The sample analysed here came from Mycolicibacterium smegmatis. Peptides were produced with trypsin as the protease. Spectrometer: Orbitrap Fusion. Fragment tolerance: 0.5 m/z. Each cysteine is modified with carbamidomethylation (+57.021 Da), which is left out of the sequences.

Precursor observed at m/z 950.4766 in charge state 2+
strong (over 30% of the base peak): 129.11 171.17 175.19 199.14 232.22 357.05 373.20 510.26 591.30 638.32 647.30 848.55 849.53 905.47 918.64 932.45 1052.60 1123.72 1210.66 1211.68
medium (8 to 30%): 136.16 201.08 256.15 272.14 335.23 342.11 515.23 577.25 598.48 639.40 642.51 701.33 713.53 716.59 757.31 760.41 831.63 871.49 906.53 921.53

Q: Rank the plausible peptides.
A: {"YGNQNLSAFGPLQHPTR": 0.99}

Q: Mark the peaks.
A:
175.19 y1
335.23 b3
373.20 y3
510.26 y4
577.25 b5
638.32 y5
760.41 b7-NH3
848.55 y7
849.53 y7 13C
905.47 y8
906.53 y8 13C
1052.60 y9
1123.72 y10
1210.66 y11
1211.68 y11 13C

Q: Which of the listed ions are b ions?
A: b3 and b5.

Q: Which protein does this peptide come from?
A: Coenzyme A transferase, subunit B (MSMEG_6003, A0R4Z1), residues 100 to 116 (shared; other genes: 1).